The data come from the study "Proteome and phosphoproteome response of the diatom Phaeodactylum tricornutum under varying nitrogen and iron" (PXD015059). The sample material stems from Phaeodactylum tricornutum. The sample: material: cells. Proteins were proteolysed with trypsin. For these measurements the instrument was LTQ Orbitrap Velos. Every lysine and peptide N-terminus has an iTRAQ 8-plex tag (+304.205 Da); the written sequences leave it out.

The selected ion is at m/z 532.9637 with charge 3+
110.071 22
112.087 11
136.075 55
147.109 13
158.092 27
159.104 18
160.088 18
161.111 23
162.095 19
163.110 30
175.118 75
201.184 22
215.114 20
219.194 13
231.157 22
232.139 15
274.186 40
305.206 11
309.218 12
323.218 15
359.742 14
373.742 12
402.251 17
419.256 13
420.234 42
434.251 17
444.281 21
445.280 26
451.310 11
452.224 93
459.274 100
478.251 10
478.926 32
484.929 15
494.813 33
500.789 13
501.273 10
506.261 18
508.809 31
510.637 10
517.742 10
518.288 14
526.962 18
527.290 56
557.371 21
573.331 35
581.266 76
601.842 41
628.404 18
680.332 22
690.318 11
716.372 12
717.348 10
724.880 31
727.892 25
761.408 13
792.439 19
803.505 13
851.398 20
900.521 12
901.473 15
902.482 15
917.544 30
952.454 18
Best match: RLATGNVEGYGR - 0.99
Elemental formula: C61[13C]7H113N22[15N]O21; Theoretical neutral mass: 1595.8687 Da; Precursor error: +0.4 ppm; Matched intensity: 56%; Bonds covered: 10 of 11; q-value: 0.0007; Protein match: Uncharacterized protein (PTTT1_LOCUS19056, A0A8J9X426); Residues: 30-41; Organism: Phaeodactylum tricornutum; Neutral mass: 1595.869 Da; Order not shown by the fragments: L2-A3
Assigned peaks:
459.274  b6++
452.224  y4
581.266  y5
175.118  y1
527.290  prec-NH3+++
136.075  Y immonium
601.842  b9++
573.331  b8++
508.809  b7++
917.544  b6
158.092  y1-NH3
680.332  y6
231.157  b1++
557.371  b2-NH3
215.114  y2-NH3
851.398  y8
952.454  y9
628.404  b3-NH3
526.962  prec-H2O+++
402.251  b5++
323.218  b3++
232.139  y2
803.505  b5
373.742  b4++
900.521  b6-NH3
112.087  R-NH3 immonium